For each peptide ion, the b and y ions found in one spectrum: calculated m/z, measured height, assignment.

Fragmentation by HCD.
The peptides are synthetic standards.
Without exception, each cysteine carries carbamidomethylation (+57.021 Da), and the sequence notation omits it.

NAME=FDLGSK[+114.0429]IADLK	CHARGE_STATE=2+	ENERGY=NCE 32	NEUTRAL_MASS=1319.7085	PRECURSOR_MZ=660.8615
147.11=21 "y1"
260.20=53 "y2"
263.10=64 "b2"
375.22=15 "y3"
376.19=7 "b3"
433.21=3 "b4"
444.76=7 "y7++"
446.26=28 "y4"
473.27=11 "y8++"
520.24=2 "b5"
529.81=45 "y9++"
559.34=23 "y5"
587.33=10 "y10++"
762.38=6 "b6"
801.48=16 "y6"
875.46=6 "b7"
888.51=30 "y7"
945.54=100 "y8"
1058.62=33 "y9"
1061.53=10 "b9"
1173.65=12 "y10"
1174.61=8 "b10"

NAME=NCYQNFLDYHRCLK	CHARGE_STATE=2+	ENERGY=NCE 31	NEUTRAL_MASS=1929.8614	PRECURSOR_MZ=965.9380
147.11=9 "y1"
275.08=100 "b2"
420.23=18 "y3"
438.14=36 "b3"
566.20=23 "b4"
576.33=36 "y4"
713.39=32 "y5"
747.37=18 "y11++"
827.31=18 "b6"
828.90=36 "y12++"
836.34=23 "b12++"
876.45=91 "y6"
892.89=32 "b13++"
908.92=23 "y13++"
991.48=55 "y7"
1104.56=64 "y8"
1251.63=23 "y9"
1365.67=45 "y10"
1493.73=23 "y11"
1656.80=14 "y12"

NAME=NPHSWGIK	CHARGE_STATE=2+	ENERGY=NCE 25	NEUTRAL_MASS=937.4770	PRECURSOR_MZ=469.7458
147.11=5 "y1"
212.10=2 "b2"
349.16=2 "b3"
364.20=100 "y6++"
412.72=20 "y7++"
503.30=2 "y4"
590.33=8 "y5"
679.29=1 "b6"
727.39=10 "y6"
792.38=2 "b7"

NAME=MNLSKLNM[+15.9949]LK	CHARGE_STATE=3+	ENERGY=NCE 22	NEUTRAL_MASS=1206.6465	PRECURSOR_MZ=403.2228
147.11=4 "y1"
246.09=14 "b2"
260.20=2 "y2"
359.17=1 "b3"
381.73=5 "y6++"
425.25=27 "y7++"
481.79=51 "y8++"
521.28=7 "y4"
538.81=100 "y9++"
634.36=8 "y5"
762.45=3 "y6"
849.49=8 "y7"

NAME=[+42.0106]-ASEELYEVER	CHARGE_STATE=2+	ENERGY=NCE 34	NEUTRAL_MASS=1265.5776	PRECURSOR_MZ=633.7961
175.12=28 "y1"
201.09=13 "b2"
304.16=18 "y2"
330.13=29 "b3"
348.17=1 "y5++"
403.23=27 "y3"
459.17=35 "b4"
532.27=42 "y4"
572.26=7 "b5"
695.34=100 "y5"
808.42=63 "y6"
937.46=50 "y7"
1066.51=8 "y8"
1153.54=4 "y9"

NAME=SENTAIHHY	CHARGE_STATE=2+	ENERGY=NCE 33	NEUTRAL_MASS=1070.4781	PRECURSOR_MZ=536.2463
182.08=45 "y1"
217.08=95 "b2"
319.14=100 "y2"
320.66=1 "y5++"
331.12=14 "b3"
371.19=8 "y6++"
377.18=2 "b7++"
428.21=12 "y7++"
432.17=10 "b4"
456.20=84 "y3"
492.73=4 "y8++"
503.21=6 "b5"
569.28=36 "y4"
616.29=4 "b6"
640.32=57 "y5"
741.37=42 "y6"
753.35=4 "b7"
855.41=66 "y7"
984.45=2 "y8"